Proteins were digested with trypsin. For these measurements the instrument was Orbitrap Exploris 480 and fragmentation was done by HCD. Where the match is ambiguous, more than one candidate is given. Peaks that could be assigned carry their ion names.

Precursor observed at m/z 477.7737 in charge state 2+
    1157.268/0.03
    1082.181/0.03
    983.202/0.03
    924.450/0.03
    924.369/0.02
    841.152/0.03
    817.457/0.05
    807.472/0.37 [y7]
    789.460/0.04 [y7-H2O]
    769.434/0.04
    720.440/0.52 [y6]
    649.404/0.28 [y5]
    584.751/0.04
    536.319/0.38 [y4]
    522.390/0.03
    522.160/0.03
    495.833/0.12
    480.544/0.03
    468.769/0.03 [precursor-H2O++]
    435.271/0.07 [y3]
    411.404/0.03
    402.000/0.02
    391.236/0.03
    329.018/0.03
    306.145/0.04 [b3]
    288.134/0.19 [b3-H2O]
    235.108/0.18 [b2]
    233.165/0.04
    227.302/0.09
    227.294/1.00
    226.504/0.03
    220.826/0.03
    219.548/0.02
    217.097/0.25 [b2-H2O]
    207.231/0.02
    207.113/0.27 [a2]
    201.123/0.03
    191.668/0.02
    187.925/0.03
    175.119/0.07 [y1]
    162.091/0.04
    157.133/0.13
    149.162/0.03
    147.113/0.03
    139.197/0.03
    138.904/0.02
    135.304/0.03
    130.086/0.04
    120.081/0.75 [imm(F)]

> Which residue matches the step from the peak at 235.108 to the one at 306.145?
For a gap of 71.037, the match is alanine (A), with residue mass 71.037.

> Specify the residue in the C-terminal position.
R = arginine.

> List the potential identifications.
FSALTFLR - confident

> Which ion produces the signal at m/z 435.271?
The peak at m/z 435.271 comes from y3, that is, the last 3 residues (FLR), charge 1+.

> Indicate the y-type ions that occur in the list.
y1, y3, y4, y5, y6 and y7.